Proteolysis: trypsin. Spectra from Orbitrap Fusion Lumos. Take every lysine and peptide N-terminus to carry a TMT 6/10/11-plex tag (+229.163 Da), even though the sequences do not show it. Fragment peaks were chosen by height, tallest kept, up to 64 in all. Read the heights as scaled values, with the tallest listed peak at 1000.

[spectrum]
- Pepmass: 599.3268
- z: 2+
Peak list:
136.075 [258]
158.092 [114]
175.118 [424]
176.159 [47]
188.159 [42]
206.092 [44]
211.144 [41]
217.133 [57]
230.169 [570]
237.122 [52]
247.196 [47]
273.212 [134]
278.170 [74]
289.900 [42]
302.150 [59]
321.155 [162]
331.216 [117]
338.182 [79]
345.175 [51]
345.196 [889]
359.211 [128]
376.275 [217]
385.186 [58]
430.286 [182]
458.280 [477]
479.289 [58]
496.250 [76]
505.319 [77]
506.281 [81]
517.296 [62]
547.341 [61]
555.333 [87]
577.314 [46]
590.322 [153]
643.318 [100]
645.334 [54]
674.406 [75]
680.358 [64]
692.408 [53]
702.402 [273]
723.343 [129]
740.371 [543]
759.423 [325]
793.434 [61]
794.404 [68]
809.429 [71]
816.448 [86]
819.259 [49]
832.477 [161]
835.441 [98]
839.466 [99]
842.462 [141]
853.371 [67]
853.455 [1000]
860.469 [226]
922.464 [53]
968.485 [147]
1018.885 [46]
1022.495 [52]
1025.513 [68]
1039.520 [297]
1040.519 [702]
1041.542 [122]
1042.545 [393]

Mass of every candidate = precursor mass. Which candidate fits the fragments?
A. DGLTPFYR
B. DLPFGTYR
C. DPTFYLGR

Choice B, DLPFGTYR. Matched b and y fragment ions: 5 for A, 12 for B and 3 for C.

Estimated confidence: high
Marked peaks:
ion	m/z
Imm-Y	136.075
y(1)-NH3	158.092
y(1)	175.118
internal LP	211.144
whole tag	230.169
internal PFG	302.150
y(2)-NH3	321.155
y(2)	338.182
b(1)	345.196
a(2)	430.286
b(2)	458.280
y(4)	496.250
b(3)	555.333
p-H2O^2	590.322
y(5)	643.318
a(4)	674.406
b(4)	702.402
y(6)-NH3	723.343
y(6)	740.371
b(5)	759.423
a(6)	832.477
y(7)-H2O	835.441
b(6)-H2O	842.462
y(7)	853.455
b(6)	860.469